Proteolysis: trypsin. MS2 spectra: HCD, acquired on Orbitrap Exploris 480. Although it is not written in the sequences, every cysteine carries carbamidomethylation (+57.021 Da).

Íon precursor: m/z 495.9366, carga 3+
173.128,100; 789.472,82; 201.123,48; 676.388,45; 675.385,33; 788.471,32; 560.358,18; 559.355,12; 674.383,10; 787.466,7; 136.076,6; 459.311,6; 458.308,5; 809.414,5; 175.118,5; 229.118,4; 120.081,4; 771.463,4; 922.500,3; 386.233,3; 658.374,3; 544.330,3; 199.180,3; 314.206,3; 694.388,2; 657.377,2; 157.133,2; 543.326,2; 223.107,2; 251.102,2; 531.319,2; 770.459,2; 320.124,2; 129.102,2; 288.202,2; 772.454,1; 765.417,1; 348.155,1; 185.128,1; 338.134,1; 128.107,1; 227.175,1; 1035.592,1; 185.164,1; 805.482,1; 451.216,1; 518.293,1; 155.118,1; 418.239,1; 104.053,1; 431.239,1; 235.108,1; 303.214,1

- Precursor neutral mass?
  It comes to 1484.788 Da, via (m/z − 1.00728) × 3.

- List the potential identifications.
  LSSYLLDYIDRK, very high

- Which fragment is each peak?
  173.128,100 [a2]; 789.472,82 [none]; 201.123,48 [b2]; 676.388,45 [none]; 675.385,33 [none]; 788.471,32 [none]; 560.358,18 [none]; 559.355,12 [none]; 674.383,10 [none]; 787.466,7 [none]; 136.076,6 [imm Y]; 459.311,6 [none]; 458.308,5 [none]; 809.414,5 [y6]; 175.118,5 [none]; 229.118,4 [LD internal]; 120.081,4 [none]; 771.463,4 [none]; 922.500,3 [y7]; 386.233,3 [none]; 658.374,3 [none]; 544.330,3 [none]; 199.180,3 [LL-CO internal]; 314.206,3 [none]; 694.388,2 [y5]; 657.377,2 [none]; 157.133,2 [none]; 543.326,2 [none]; 223.107,2 [SY-CO internal]; 251.102,2 [SY internal]; 531.319,2 [y4]; 770.459,2 [none]; 320.124,2 [SSY-H2O internal]; 129.102,2 [y1-H2O]; 288.202,2 [none]; 772.454,1 [none]; 765.417,1 [none]; 348.155,1 [none]; 185.128,1 [none]; 338.134,1 [SSY internal]; 128.107,1 [none]; 227.175,1 [LL internal]; 1035.592,1 [y8]; 185.164,1 [none]; 805.482,1 [none]; 451.216,1 [b4]; 518.293,1 [y8++]; 155.118,1 [none]; 418.239,1 [y3]; 104.053,1 [none]; 431.239,1 [none]; 235.108,1 [none]; 303.214,1 [y2]

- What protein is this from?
  GDP-mannose pyrophosphatase (nudF, Q1MIX2, Rhizobium johnstonii), residues 23 to 34 (not unique: other genes encoding it, 15).

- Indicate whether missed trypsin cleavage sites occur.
  1, on the C-terminal side of R11.

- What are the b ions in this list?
  b2 and b4.

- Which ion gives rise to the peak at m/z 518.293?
  m/z 518.293 is labelled y8++, which refers to the last 8 residues (LLDYIDRK), charge 2+.